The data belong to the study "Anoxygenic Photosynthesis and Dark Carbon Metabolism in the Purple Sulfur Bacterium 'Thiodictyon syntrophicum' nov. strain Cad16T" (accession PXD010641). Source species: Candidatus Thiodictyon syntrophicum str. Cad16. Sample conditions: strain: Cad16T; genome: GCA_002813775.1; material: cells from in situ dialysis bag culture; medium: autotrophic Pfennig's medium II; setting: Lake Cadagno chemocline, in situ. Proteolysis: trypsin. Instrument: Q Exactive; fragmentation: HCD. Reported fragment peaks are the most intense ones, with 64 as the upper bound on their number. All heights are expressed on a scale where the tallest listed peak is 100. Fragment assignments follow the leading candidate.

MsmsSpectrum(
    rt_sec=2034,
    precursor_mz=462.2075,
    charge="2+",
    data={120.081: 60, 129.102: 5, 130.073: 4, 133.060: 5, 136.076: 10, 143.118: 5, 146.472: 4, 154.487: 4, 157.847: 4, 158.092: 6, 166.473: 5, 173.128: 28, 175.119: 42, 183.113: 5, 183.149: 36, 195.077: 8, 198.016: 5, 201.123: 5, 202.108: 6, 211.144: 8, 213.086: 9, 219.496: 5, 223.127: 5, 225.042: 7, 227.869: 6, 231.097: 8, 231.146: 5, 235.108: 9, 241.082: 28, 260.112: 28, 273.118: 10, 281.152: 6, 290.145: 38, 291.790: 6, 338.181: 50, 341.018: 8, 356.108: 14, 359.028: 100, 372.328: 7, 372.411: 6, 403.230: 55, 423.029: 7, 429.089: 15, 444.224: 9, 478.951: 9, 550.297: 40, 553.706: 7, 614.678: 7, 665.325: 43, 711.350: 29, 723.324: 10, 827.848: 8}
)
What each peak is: 120.081 imm F, 403.230 y3, 665.325 y5, 175.119 y1, 550.297 y4, 290.145 y2, 241.082 b2-H2O, 356.108 b3-H2O, 273.118 y2-NH3, 231.097 a2, 158.092 y1-NH3
First choice: EEDFIDR
Confidence: confident, 99%
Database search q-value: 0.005; Order not fixed by the main ion series: none